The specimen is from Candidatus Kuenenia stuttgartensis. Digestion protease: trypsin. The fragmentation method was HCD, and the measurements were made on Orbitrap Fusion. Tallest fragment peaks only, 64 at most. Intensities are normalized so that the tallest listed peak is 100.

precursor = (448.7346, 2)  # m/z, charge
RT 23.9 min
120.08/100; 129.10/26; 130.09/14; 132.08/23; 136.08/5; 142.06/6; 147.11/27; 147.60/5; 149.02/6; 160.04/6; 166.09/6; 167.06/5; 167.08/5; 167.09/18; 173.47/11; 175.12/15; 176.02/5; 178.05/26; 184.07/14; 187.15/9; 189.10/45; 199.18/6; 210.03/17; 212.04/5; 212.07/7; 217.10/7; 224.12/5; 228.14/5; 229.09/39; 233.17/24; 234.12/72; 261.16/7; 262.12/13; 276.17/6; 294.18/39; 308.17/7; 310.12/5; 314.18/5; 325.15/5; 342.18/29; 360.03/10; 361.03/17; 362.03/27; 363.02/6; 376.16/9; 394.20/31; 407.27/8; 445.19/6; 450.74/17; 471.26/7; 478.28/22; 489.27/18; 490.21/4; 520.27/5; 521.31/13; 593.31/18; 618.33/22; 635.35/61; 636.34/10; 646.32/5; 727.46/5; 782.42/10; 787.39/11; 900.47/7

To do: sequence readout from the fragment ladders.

Neutral mass 895.455 Da (precursor m/z 448.7346, 2+).

y-ion ladder, read starting at the C-terminus, from H2O plus a proton (19.018):
y1 147.11: +128.09 = K
y2 294.18: +147.07 = F
y3 407.27: +113.09 = L/I
y4 521.31: +114.04 = N
y5 635.35: +114.04 = N
y6 782.42: +147.07 = F
From the end of the y ladder to the whole peptide (MH+): 114.04 = G with the terminal +57.02

Starting from a proton (1.007), the b series reads from the N-terminus:
b2 262.12: +261.11 = a gap consistent with F + N
b3 376.16: +114.04 = N
b4 490.21: +114.05 = N
Spacing between the final b ion and MH+ minus water: 388.24 = a gap that this step does not resolve

[Carbamidomethyl]-GFNNIFK matches; calculated mass 895.455 Da. The ladders do not distinguish L from I.

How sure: probable
Fragment assignments: {"y1 +K": 147.11, "y2 +F": 294.18, "y3 +I": 407.27, "y4 +N": 521.31, "y4^2": 261.16, "y5 +N": 635.35, "y6 +F": 782.42, "b2 +[Carbamidomethyl]-GF": 262.12, "b3 +N": 376.16, "b4 +N": 490.21, "y1-H2O": 129.10, "y1-NH3": 130.09, "y2-H2O": 276.17, "y5-NH3": 618.33, "a2": 234.12, "internal NNI": 342.18, "imm(F)": 120.08}